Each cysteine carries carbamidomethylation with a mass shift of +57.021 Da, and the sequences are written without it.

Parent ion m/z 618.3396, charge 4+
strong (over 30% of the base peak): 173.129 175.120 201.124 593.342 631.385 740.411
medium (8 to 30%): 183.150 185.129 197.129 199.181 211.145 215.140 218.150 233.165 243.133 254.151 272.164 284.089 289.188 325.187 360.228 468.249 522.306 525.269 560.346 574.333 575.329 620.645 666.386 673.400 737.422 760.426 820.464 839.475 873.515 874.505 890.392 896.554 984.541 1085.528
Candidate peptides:
#1 SLEGDLEDLKGQIAQLEASLAAAK [90%]
Elemental formula: C106H180N28O39; Theoretical neutral mass: 2469.2962 Da; Error: +13.4 ppm; Intensity explained: 51%; Bonds covered: 9 of 23; Protein: Lamin B1 (LMNB1, A0A286Y2L8); Taxon: Cavia porcellus
Ions assigned:
  173.129 a(2)
  185.129 IA internal
  201.124 b(2)
  215.140 LE-CO internal
  218.150 y(2)
  243.133 LE internal
  272.164 y(3)-NH3
  289.188 y(3)
  360.228 y(4)
  560.346 y(6)
  593.342 y(12)++
  631.385 y(7)
  760.426 y(8)
  873.515 y(9)
  984.541 y(10)-NH3

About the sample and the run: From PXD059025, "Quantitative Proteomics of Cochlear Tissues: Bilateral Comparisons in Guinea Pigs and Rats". Organisms in this study: Rattus norvegicus and Cavia porcellus. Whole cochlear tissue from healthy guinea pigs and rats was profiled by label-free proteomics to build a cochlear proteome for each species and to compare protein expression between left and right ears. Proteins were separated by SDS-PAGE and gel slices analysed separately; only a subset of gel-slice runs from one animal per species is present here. Recorded for this sample: run type: fraction series; material: cochlea (whole tissue); health: healthy; extract: SDS-PAGE in-gel trypsin digest; fraction: gel slice 4. The enzyme used for digestion was trypsin. MS/MS on Q Exactive, fragmentation by HCD.